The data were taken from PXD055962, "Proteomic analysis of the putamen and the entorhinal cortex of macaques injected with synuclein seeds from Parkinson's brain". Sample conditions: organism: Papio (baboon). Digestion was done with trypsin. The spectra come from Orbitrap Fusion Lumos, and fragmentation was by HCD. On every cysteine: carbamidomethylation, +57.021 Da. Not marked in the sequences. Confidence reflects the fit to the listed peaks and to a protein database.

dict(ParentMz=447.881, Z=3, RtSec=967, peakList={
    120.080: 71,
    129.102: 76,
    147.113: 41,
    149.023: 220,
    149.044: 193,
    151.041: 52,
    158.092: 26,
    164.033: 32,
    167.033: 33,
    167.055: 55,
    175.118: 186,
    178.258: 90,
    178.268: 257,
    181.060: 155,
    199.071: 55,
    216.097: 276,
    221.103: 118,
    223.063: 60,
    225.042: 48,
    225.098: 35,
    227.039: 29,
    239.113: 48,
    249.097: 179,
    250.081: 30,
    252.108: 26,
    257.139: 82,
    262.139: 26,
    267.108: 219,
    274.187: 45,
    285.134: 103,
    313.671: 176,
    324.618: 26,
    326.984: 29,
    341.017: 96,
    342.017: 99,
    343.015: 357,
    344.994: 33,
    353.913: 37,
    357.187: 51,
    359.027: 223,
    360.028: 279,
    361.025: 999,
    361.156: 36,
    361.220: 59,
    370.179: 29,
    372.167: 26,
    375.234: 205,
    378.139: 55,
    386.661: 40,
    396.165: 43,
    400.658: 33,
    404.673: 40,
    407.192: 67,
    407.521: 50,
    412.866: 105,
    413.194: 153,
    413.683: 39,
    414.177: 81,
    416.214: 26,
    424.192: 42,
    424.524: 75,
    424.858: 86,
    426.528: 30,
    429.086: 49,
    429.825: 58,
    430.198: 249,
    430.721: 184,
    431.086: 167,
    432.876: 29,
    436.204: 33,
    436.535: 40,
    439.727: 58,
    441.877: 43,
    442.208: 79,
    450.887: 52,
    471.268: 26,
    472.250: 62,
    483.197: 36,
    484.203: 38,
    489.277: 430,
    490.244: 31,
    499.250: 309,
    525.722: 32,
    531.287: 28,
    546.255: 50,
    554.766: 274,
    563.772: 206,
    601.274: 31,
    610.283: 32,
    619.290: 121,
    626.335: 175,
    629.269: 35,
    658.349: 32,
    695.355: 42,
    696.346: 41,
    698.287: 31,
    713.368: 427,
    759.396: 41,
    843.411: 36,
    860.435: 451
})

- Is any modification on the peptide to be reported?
  None to report.

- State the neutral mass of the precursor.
  By the relation M = (m/z − 1.00728) × 3, M is 1340.621 Da.

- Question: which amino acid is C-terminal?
  Arginine, i.e. R.

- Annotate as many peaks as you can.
  * 175.118 = y1
* 274.187 = y2
* 375.234 = y3
* 489.277 = y4
* 626.335 = y5
* 313.671 = y5(2+)
* 713.368 = y6
* 357.187 = y6(2+)
* 860.435 = y7
* 430.721 = y7(2+)
* 499.250 = y8(2+)
* 563.772 = y9(2+)
* 216.097 = b2
* 629.269 = b5
* 484.203 = b8(2+)
* 158.092 = y1-NH3
* 471.268 = y4-H2O
* 472.250 = y4-NH3
* 695.355 = y6-H2O
* 696.346 = y6-NH3
* 843.411 = y7-NH3
* 490.244 = y8-H2O(2+)
* 554.766 = y9-H2O(2+)
* 619.290 = y10-NH3(2+)
* 199.071 = b2-NH3
* 698.287 = b6-H2O
* 525.722 = b9-H2O(2+)
* 601.274 = a5
* 441.877 = precursor-H2O(3+)
* 442.208 = precursor-NH3(3+)
* 372.167 = int(HFS)
* 396.165 = int(EHF-H2O)
* 414.177 = int(EHF)
* 120.080 = immonium F

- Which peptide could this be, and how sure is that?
  SQEHFSHNTVR [confident]